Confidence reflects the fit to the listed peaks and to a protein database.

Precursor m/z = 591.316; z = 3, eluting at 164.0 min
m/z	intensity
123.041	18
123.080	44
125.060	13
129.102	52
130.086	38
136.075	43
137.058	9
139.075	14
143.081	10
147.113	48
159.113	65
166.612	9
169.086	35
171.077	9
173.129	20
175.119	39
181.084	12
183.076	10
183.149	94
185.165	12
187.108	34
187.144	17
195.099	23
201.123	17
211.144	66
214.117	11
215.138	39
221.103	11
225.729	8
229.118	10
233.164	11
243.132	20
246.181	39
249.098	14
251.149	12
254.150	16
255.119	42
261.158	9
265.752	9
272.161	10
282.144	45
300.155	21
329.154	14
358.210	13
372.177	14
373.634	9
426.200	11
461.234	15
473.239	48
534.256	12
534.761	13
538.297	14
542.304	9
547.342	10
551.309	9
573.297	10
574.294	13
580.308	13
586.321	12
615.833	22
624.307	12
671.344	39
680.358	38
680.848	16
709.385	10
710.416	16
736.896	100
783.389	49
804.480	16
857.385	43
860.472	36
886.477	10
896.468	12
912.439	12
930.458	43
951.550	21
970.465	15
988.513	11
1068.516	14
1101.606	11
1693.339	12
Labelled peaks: 736.896 = y12 2+, 129.102 = y1-H2O, 147.113 = y1, 282.144 = b3-H2O, 671.344 = y11-H2O 2+, 246.181 = y2, 680.358 = y11 2+, 130.086 = y1-NH3, 860.472 = y7, 615.833 = y10 2+, 300.155 = b3, 372.177 = internal-LEE, 1101.606 = y9, 272.161 = a3, 183.076 = b2-H2O, 542.304 = y9-H2O 2+, 551.309 = y9 2+
Peptide call: (ac)-ASVLEELQKDLEEVK
P(correct): 0.99
Close rivals: none
Formula: C77H130N18O29
Intensity explained: 29%
Bond coverage: 7 of 14
From protein: Calcyclin-binding protein (Cacybp, Q9CXW3)
Position in protein: 2-16
Species: Mus musculus
Order not fixed by the main ion series: A1-V3, L7-Q8, K9-E13

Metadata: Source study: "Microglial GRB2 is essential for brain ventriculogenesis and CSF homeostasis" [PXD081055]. Sampled organism(s): Mus musculus. The study asks how loss of the adaptor protein GRB2 in microglia affects brain development and cerebrospinal fluid homeostasis. Whole brains from control (Grb2 fl/fl) mice and hydrocephalic mice with microglia-specific Grb2 deletion (Cx3cr1-Cre Grb2 fl/fl) were compared by label-free proteomics. Recorded for this sample: material: whole brain; genotype: wild type (Grb2 fl/fl control). The protein sample was treated with trypsin for digestion. Measured on Q Exactive Plus (HCD).